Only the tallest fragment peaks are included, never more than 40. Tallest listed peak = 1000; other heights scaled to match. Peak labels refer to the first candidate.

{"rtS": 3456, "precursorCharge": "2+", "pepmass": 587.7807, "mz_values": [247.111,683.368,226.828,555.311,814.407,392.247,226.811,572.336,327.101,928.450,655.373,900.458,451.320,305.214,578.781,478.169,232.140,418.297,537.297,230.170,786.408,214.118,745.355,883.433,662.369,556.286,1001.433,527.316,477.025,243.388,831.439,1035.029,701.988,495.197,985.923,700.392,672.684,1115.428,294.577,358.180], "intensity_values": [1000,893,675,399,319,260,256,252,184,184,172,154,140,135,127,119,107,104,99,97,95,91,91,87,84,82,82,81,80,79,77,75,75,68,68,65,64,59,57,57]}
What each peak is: 247.111 is y2 +PM | 392.247 is b1 +(tmtpro)-S | 555.311 is b2 +Y | 683.368 is b3 +Q | 814.407 is b4 +M | 928.450 is b5 +N | 537.297 is b2-H2O | 527.316 is a2 | 655.373 is a3 | 786.408 is a4 | 900.458 is a5 | 578.781 is prec-H2O++ | 305.214 is tag ion
Leading candidate: (tmtpro)-SYQMNPM (confidence 0.95)
Chemical formula: C44[13C]7H80N10[15N]2O15S2
Theoretical neutral mass: 1173.5483 Da
Backbone bonds with an ion: 5 of 6
Cleavage: one end was not made by the enzyme
Residues the ladder does not order: P6-M7

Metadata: The proteins had been digested by trypsin. The peptides were measured on Orbitrap Fusion Lumos.